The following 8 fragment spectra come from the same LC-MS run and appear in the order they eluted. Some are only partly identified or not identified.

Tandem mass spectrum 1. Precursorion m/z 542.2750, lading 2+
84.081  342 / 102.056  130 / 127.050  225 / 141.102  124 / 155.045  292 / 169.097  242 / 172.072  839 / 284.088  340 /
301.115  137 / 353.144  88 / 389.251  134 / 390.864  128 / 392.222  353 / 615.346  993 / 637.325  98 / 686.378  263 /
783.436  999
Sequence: GNEPAPEK(gg)K 0.60; alternatively GNEPAPEKK(gg) 0.35
Protein match: Stromal membrane-associated protein 2 (Smap2, Q7TN29)
Position in protein: 144-152
Taxon: Mus musculus
Peak labels (first sequence):
84.081  342 [imm K-NH3] / 102.056  130 [imm E] / 127.050  225 [none] / 141.102  124 [internal PA-CO] / 155.045  292 [b2-NH3+] / 169.097  242 [internal PA] / 172.072  839 [b2+] / 284.088  340 [b3-NH3+] /
301.115  137 [b3+] / 353.144  88 [none] / 389.251  134 [y2+] / 390.864  128 [none] / 392.222  353 [y6++] / 615.346  993 [y4+] / 637.325  98 [none] / 686.378  263 [y5+] /
783.436  999 [y6+]

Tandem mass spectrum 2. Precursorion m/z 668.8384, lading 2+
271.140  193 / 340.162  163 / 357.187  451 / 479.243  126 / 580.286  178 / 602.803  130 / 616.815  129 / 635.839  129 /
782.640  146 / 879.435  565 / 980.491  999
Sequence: NK(gg)TGEITASSSK 0.90
Precursor error: -0.6 ppm
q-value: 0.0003
Protein match: Nuclear protein localization protein 4 homolog (Nploc4, P60670)
Position in protein: 51-62
Taxon: Mus musculus
Order not fixed by the main ion series: N1-K2, G4-I6, A8-K12
Peak labels:
271.140  193 [none] / 340.162  163 [b2-NH3+] / 357.187  451 [b2+] / 479.243  126 [y5+] / 580.286  178 [y6+] / 602.803  130 [y11-H2O++] / 616.815  129 [none] / 635.839  129 [none] /
782.640  146 [none] / 879.435  565 [y9+] / 980.491  999 [y10+]

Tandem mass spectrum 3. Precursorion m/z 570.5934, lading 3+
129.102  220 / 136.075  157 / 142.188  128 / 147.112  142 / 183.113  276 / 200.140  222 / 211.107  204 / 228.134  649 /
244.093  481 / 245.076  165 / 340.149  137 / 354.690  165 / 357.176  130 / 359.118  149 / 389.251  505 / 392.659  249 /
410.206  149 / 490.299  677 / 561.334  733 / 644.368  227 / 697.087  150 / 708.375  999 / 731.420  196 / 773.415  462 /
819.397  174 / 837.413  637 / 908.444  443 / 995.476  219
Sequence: LNEDENSAEM(ox)ATK(gg)K 0.99
Precursor error: +0.6 ppm
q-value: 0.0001
Protein match: Sialoadhesin (Siglec1, Q62230)
Position in protein: 1671-1684
Taxon: Mus musculus
Order not fixed by the main ion series: L1-N2, D4-N6
Peak labels:
129.102  220 [y1-H2O+] / 136.075  157 [none] / 142.188  128 [none] / 147.112  142 [y1+] / 183.113  276 [none] / 200.140  222 [a2+] / 211.107  204 [b2-NH3+] / 228.134  649 [b2+] /
244.093  481 [internal NE] / 245.076  165 [internal ED] / 340.149  137 [b3-NH3+] / 354.690  165 [y5++] / 357.176  130 [b3+] / 359.118  149 [internal NED] / 389.251  505 [y2+] / 392.659  249 [none] /
410.206  149 [y6-H2O++] / 490.299  677 [y3+] / 561.334  733 [y4+] / 644.368  227 [y5-CH4SO+] / 697.087  150 [none] / 708.375  999 [y5+] / 731.420  196 [none] / 773.415  462 [y6-CH4SO+] /
819.397  174 [y6-H2O+] / 837.413  637 [y6+] / 908.444  443 [y7+] / 995.476  219 [y8+]

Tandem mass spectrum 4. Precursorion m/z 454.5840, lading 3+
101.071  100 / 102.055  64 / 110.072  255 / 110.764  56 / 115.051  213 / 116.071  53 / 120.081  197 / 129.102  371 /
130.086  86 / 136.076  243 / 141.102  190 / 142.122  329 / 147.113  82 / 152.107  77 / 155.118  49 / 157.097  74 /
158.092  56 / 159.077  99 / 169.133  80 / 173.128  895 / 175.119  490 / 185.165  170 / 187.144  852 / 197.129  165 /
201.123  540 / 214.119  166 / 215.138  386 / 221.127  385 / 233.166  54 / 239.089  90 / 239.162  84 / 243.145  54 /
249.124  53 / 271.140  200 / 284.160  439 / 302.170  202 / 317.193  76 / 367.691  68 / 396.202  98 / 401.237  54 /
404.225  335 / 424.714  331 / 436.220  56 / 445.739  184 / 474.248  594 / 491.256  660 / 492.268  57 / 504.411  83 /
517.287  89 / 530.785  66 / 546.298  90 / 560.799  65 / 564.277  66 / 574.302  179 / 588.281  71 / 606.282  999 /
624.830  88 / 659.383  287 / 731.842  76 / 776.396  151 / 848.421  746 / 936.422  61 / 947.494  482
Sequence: ITSIVK(gg)DSSAAR 0.99
Precursor error: -0.6 ppm
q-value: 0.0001
Protein match: Syntenin-1 (Sdcbp, O08992)
Position in protein: 219-230
Taxon: Mus musculus
Order not fixed by the main ion series: none
Peak labels:
101.071  100 [none] / 102.055  64 [none] / 110.072  255 [none] / 110.764  56 [none] / 115.051  213 [none] / 116.071  53 [none] / 120.081  197 [none] / 129.102  371 [none] /
130.086  86 [none] / 136.076  243 [none] / 141.102  190 [none] / 142.122  329 [none] / 147.113  82 [none] / 152.107  77 [none] / 155.118  49 [none] / 157.097  74 [none] /
158.092  56 [y1-NH3+] / 159.077  99 [internal SA] / 169.133  80 [none] / 173.128  895 [internal SI-CO] / 175.119  490 [y1+] / 185.165  170 [none] / 187.144  852 [a2+] / 197.129  165 [b2-H2O+] /
201.123  540 [internal SI] / 214.119  166 [none] / 215.138  386 [b2+] / 221.127  385 [none] / 233.166  54 [none] / 239.089  90 [none] / 239.162  84 [none] / 243.145  54 [none] /
249.124  53 [none] / 271.140  200 [none] / 284.160  439 [b3-H2O+] / 302.170  202 [b3+] / 317.193  76 [y3+] / 367.691  68 [none] / 396.202  98 [none] / 401.237  54 [internal TSIV] /
404.225  335 [y4+] / 424.714  331 [y7++] / 436.220  56 [none] / 445.739  184 [none] / 474.248  594 [y8++] / 491.256  660 [y5+] / 492.268  57 [none] / 504.411  83 [none] /
517.287  89 [none] / 530.785  66 [y9++] / 546.298  90 [none] / 560.799  65 [none] / 564.277  66 [none] / 574.302  179 [y10++] / 588.281  71 [none] / 606.282  999 [y6+] /
624.830  88 [y11++] / 659.383  287 [none] / 731.842  76 [none] / 776.396  151 [none] / 848.421  746 [y7+] / 936.422  61 [none] / 947.494  482 [y8+]

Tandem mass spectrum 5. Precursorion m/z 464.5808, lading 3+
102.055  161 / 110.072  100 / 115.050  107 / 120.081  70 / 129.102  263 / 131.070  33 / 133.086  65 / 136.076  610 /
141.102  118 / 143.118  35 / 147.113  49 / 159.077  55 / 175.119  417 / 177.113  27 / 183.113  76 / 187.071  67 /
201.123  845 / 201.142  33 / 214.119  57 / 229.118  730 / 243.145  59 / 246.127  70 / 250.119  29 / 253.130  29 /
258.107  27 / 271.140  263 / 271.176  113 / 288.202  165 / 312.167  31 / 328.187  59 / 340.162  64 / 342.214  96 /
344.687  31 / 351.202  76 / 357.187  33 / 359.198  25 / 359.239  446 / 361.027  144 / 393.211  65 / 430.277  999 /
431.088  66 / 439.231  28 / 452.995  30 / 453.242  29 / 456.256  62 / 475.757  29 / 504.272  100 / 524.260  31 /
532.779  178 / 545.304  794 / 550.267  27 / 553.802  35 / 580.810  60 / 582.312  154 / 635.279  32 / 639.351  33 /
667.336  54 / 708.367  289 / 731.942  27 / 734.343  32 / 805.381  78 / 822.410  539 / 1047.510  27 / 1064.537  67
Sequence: VEVK(gg)NYDAALR 0.99
Precursor error: +0.1 ppm
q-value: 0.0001
Protein match: U3 small nucleolar RNA-associated protein 4 homolog (Utp4, Q8R2N2)
Position in protein: 318-328
Taxon: Mus musculus
Order not fixed by the main ion series: V1-E2
Peak labels:
102.055  161 [imm E] / 110.072  100 [none] / 115.050  107 [none] / 120.081  70 [none] / 129.102  263 [none] / 131.070  33 [none] / 133.086  65 [none] / 136.076  610 [imm Y] /
141.102  118 [none] / 143.118  35 [none] / 147.113  49 [none] / 159.077  55 [internal DA-CO] / 175.119  417 [y1+] / 177.113  27 [none] / 183.113  76 [none] / 187.071  67 [internal DA] /
201.123  845 [a2+] / 201.142  33 [none] / 214.119  57 [none] / 229.118  730 [b2+] / 243.145  59 [none] / 246.127  70 [none] / 250.119  29 [none] / 253.130  29 [none] /
258.107  27 [internal DAA] / 271.140  263 [none] / 271.176  113 [y2-NH3+] / 288.202  165 [y2+] / 312.167  31 [none] / 328.187  59 [b3+] / 340.162  64 [none] / 342.214  96 [y3-NH3+] /
344.687  31 [none] / 351.202  76 [none] / 357.187  33 [internal K(gg)N] / 359.198  25 [none] / 359.239  446 [y3+] / 361.027  144 [none] / 393.211  65 [none] / 430.277  999 [y4+] /
431.088  66 [none] / 439.231  28 [none] / 452.995  30 [none] / 453.242  29 [none] / 456.256  62 [internal VK(gg)N] / 475.757  29 [none] / 504.272  100 [none] / 524.260  31 [y8-NH3++] /
532.779  178 [y8++] / 545.304  794 [y5+] / 550.267  27 [none] / 553.802  35 [none] / 580.810  60 [none] / 582.312  154 [y9++] / 635.279  32 [internal K(gg)NYD] / 639.351  33 [none] /
667.336  54 [b5-NH3+] / 708.367  289 [y6+] / 731.942  27 [none] / 734.343  32 [none] / 805.381  78 [y7-NH3+] / 822.410  539 [y7+] / 1047.510  27 [none] / 1064.537  67 [none]

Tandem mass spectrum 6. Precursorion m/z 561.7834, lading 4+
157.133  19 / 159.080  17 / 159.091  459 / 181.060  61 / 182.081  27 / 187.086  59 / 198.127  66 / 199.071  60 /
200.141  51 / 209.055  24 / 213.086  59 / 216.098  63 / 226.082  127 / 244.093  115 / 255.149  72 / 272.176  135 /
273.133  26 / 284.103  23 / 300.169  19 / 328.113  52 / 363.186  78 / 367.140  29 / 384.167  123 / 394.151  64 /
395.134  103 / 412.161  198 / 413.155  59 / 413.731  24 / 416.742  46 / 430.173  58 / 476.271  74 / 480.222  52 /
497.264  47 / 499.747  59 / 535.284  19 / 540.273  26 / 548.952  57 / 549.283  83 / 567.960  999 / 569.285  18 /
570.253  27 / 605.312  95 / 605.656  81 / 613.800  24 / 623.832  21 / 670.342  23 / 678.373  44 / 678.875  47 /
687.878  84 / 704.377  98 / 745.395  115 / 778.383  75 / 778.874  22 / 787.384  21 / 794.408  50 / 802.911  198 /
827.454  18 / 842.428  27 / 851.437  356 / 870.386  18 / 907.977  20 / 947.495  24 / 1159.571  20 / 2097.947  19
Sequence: ENWLPDDKGK(gg)DKVEISEK 0.80; alternatively ENWLPDDK(gg)GKDKVEISEK 0.15
Protein match: E3 ubiquitin-protein ligase Mdm2 (Mdm2, P23804)
Position in protein: 325-342
Taxon: Mus musculus
Peak labels (first sequence):
157.133  19 [none] / 159.080  17 [none] / 159.091  459 [imm W] / 181.060  61 [none] / 182.081  27 [none] / 187.086  59 [none] / 198.127  66 [none] / 199.071  60 [none] /
200.141  51 [none] / 209.055  24 [none] / 213.086  59 [internal PD] / 216.098  63 [a2+] / 226.082  127 [b2-H2O+] / 244.093  115 [b2+] / 255.149  72 [none] / 272.176  135 [internal WL-CO] /
273.133  26 [none] / 284.103  23 [none] / 300.169  19 [internal WL] / 328.113  52 [internal PDD] / 363.186  78 [y3+] / 367.140  29 [none] / 384.167  123 [none] / 394.151  64 [none] /
395.134  103 [none] / 412.161  198 [b3-H2O+] / 413.155  59 [none] / 413.731  24 [none] / 416.742  46 [y7++] / 430.173  58 [b3+] / 476.271  74 [y4+] / 480.222  52 [none] /
497.264  47 [y12+++] / 499.747  59 [none] / 535.284  19 [none] / 540.273  26 [none] / 548.952  57 [none] / 549.283  83 [none] / 567.960  999 [y14+++] / 569.285  18 [none] /
570.253  27 [none] / 605.312  95 [y5+] / 605.656  81 [y15+++] / 613.800  24 [none] / 623.832  21 [y10++] / 670.342  23 [none] / 678.373  44 [none] / 678.875  47 [y11-H2O++] /
687.878  84 [y11++] / 704.377  98 [y6+] / 745.395  115 [y12++] / 778.383  75 [none] / 778.874  22 [none] / 787.384  21 [none] / 794.408  50 [y13-NH3++] / 802.911  198 [y13++] /
827.454  18 [none] / 842.428  27 [y14-H2O++] / 851.437  356 [y14++] / 870.386  18 [none] / 907.977  20 [y15++] / 947.495  24 [y8+] / 1159.571  20 [none] / 2097.947  19 [none]

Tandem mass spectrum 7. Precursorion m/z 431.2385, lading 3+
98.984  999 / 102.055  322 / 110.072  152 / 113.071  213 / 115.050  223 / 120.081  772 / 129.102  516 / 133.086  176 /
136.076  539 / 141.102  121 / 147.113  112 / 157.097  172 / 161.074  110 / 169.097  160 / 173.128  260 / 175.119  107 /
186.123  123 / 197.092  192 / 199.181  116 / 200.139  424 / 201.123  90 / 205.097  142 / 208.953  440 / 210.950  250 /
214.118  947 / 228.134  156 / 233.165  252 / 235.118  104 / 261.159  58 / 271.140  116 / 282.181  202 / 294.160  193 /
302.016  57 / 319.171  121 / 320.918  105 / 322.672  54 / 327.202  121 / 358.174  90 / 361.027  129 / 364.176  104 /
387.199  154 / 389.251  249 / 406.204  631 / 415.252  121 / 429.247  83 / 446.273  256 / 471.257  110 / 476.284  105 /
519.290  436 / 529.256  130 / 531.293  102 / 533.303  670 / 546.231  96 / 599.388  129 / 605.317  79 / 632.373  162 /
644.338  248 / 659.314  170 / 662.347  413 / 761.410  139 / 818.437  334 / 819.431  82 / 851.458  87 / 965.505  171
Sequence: VNIFGVESGK(gg)K 0.99
Precursor error: +0.4 ppm
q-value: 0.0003
Protein match: Superkiller complex protein 8 (Skic8, Q9ERF3)
Position in protein: 130-140
Taxon: Mus musculus
Order not fixed by the main ion series: V1-N2
Peak labels:
98.984  999 [none] / 102.055  322 [imm E] / 110.072  152 [none] / 113.071  213 [none] / 115.050  223 [none] / 120.081  772 [imm F] / 129.102  516 [y1-H2O+] / 133.086  176 [none] /
136.076  539 [none] / 141.102  121 [none] / 147.113  112 [y1+] / 157.097  172 [none] / 161.074  110 [none] / 169.097  160 [none] / 173.128  260 [none] / 175.119  107 [none] /
186.123  123 [a2+] / 197.092  192 [b2-NH3+] / 199.181  116 [none] / 200.139  424 [none] / 201.123  90 [none] / 205.097  142 [none] / 208.953  440 [none] / 210.950  250 [none] /
214.118  947 [b2+] / 228.134  156 [none] / 233.165  252 [none] / 235.118  104 [none] / 261.159  58 [none] / 271.140  116 [none] / 282.181  202 [none] / 294.160  193 [none] /
302.016  57 [none] / 319.171  121 [none] / 320.918  105 [none] / 322.672  54 [y5-H2O++] / 327.202  121 [b3+] / 358.174  90 [none] / 361.027  129 [none] / 364.176  104 [none] /
387.199  154 [internal SGK(gg)] / 389.251  249 [y2+] / 406.204  631 [none] / 415.252  121 [none] / 429.247  83 [y3-NH3+] / 446.273  256 [y3+] / 471.257  110 [none] / 476.284  105 [none] /
519.290  436 [none] / 529.256  130 [none] / 531.293  102 [b5+] / 533.303  670 [y4+] / 546.231  96 [none] / 599.388  129 [none] / 605.317  79 [none] / 632.373  162 [none] /
644.338  248 [y5-H2O+] / 659.314  170 [none] / 662.347  413 [y5+] / 761.410  139 [y6+] / 818.437  334 [y7+] / 819.431  82 [none] / 851.458  87 [none] / 965.505  171 [y8+]

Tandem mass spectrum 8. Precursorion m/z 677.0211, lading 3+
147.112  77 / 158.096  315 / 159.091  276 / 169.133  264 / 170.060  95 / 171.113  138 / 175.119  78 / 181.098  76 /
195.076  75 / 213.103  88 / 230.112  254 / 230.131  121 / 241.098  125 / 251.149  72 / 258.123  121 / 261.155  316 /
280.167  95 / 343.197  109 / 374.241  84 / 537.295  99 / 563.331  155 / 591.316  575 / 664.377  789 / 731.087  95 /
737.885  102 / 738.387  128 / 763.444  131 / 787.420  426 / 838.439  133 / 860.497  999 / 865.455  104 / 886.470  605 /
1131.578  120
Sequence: WAPTVTK(gg)SHLQEYLNK 0.99
Precursor error: -0.7 ppm
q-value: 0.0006
Protein match: Phosphatidylinositol 4-kinase alpha (Pi4ka, E9Q3L2)
Position in protein: 1074-1089
Taxon: Mus musculus
Order not fixed by the main ion series: W1-A2, P3-T4, T6-K7, S8-Y13
Peak labels:
147.112  77 [y1+] / 158.096  315 [none] / 159.091  276 [imm W] / 169.133  264 [none] / 170.060  95 [none] / 171.113  138 [none] / 175.119  78 [none] / 181.098  76 [none] /
195.076  75 [none] / 213.103  88 [none] / 230.112  254 [none] / 230.131  121 [a2+] / 241.098  125 [none] / 251.149  72 [none] / 258.123  121 [b2+] / 261.155  316 [y2+] /
280.167  95 [none] / 343.197  109 [none] / 374.241  84 [y3+] / 537.295  99 [none] / 563.331  155 [none] / 591.316  575 [y14+++] / 664.377  789 [none] / 731.087  95 [none] /
737.885  102 [y11++] / 738.387  128 [y11++ isotope] / 763.444  131 [none] / 787.420  426 [y12++] / 838.439  133 [none] / 860.497  999 [none] / 865.455  104 [none] / 886.470  605 [y14++] /
1131.578  120 [y9+]

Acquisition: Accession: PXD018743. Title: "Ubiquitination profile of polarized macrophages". Sample from Mus musculus. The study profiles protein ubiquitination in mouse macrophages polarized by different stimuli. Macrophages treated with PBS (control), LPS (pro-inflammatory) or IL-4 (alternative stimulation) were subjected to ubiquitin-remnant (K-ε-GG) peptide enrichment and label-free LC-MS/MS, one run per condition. Sample conditions: material: macrophages; treatment: interleukin-4; extract: K-ε-GG ubiquitin remnant peptide enrichment. Enzymatic digestion was performed using trypsin. Recorded with HCD fragmentation (instrument: Q Exactive).